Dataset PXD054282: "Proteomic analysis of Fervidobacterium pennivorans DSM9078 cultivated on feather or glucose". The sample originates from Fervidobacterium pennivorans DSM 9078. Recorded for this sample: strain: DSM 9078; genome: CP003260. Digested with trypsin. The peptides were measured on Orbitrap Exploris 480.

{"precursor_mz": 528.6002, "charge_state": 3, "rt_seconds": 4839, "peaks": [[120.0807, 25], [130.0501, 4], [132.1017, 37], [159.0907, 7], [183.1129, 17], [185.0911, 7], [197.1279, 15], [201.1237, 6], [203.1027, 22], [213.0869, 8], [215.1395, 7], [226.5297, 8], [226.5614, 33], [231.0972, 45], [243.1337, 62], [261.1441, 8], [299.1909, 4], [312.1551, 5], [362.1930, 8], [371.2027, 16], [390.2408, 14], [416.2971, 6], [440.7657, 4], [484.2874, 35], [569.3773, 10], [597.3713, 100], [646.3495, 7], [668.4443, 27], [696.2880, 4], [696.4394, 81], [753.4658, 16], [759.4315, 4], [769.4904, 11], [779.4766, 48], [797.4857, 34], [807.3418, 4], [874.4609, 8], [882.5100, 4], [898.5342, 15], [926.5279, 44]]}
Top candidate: QTFFWDIDDIRK (prob. 70%)
Explained peaks: 120.0807 is F immonium, 874.4609 is y7, 213.0869 is b2-NH3, 646.3495 is y5, 159.0907 is W immonium, 416.2971 is y3, 759.4315 is y6, 807.3418 is b6-H2O